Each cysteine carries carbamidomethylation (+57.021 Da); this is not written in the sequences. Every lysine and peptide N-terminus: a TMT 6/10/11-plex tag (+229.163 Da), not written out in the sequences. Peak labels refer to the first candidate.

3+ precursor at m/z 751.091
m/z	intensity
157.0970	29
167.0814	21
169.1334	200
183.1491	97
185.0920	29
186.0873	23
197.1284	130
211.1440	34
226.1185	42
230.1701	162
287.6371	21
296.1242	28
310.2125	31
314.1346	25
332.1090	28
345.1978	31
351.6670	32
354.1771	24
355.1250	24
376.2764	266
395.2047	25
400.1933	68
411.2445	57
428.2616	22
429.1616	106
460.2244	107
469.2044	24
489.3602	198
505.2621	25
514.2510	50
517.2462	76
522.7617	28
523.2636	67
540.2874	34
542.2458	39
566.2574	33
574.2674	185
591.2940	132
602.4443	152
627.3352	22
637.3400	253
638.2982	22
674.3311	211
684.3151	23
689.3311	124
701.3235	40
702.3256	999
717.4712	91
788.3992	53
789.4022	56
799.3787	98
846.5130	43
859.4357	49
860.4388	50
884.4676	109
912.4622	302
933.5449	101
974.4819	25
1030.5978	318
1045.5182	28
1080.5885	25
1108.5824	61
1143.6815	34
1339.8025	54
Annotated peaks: y1 at 376.28, y2 at 489.36, y3 at 602.44, y4 at 717.47, y5 at 846.51, y6 at 933.54, y7 at 1030.60, y8 at 1143.68, y10 at 1339.80, b1 at 345.20, b2 at 460.22, b3 at 517.25, b4 at 574.27, b5 at 702.33, b6 at 799.38, b7 at 912.46, b9 at 1108.58, b5-18 at 684.32, a5 at 674.33, a7 at 884.47, a9 at 1080.59, int. PS-28 at 157.10, int. PS-18 at 167.08, int. PV-28 at 169.13, int. PL-28 at 183.15, int. PS at 185.09, int. GQ at 186.09, int. PV at 197.13, int. PL at 211.14, int. QP at 226.12, int. PSE-18 at 296.12, int. LPV at 310.21, int. PSE at 314.13, int. SED at 332.11, int. PSED at 429.16, int. PSEDL at 542.25, tag ion at 230.17
Leading candidate: DDGGQPLPVLPSEDLLK [high]
Modifications: only the fixed ones; Formula: C95[13C]8H169N21[15N]2O32; Monoisotopic mass: 2250.2513 Da; Share of listed intensity explained: 76%; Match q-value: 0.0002; Neutral mass: 2250.251 Da

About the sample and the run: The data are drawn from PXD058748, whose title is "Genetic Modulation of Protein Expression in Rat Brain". The sample is from Rattus norvegicus. The sample: material: whole brain. For digestion, trypsin was used. The mass spectrometer used was Orbitrap Fusion, with HCD as the fragmentation method.